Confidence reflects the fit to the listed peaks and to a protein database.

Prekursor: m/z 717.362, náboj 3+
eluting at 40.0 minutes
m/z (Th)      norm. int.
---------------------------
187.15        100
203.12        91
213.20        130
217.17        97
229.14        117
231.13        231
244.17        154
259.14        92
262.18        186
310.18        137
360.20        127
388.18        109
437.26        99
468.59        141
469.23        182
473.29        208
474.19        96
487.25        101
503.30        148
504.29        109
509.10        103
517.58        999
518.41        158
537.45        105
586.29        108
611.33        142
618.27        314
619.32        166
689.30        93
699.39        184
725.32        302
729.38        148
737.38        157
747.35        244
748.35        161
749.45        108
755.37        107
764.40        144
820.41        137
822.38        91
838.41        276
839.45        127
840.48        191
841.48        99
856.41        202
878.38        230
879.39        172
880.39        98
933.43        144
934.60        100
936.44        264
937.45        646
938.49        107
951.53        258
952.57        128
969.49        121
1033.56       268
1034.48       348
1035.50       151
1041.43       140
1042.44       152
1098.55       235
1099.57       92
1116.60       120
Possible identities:
1. EEFVIHTIFPPN(+0.98)GMNLYK (good, 95%)
PTMs: deamidation on N12
Formula: C101H148N22O28S
Bonds covered: 10 of 17
From protein: Leucine-rich repeat transmembrane protein FLRT3 (Flrt3, Q8BGT1)
Protein positions: 607-624
Organism: Mus musculus
Precursor neutral mass: 2149.064 Da
Fragment matches: 517.58 is y9^2 | 937.45 is y8 | 1034.48 is y9 | 618.27 is b5 | 725.32 is y6 | 838.41 is b7-H2O | 1098.55 is b9-H2O | 231.13 is a2 | 856.41 is b7 | 840.48 is y7 | 469.23 is y8^2 | 619.32 is b5 M+1 | 737.38 is b6-H2O | 1035.50 is y9 M+1 | 310.18 is y2 | 839.45 is b7-H2O M+1 | 969.49 is b8 | 1116.60 is b9 | 388.18 is b3-H2O | 755.37 is b6 | 938.49 is y8 M+1 | 487.25 is b4-H2O | 841.48 is y7 M+1 | 1099.57 is b9-H2O M+1 | 259.14 is b2 | 822.38 is y7-H2O

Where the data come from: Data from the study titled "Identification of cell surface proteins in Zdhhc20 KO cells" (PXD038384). Sample source (organism): Mus musculus. Sample conditions: material: pancreatic cancer cells; genotype: wild type (parental); extract: cell surface biotinylation enrichment. Proteins were cut into peptides with trypsin. These are HCD spectra acquired on Orbitrap Fusion Lumos. MS2 resolution: low (0.5 m/z tolerance).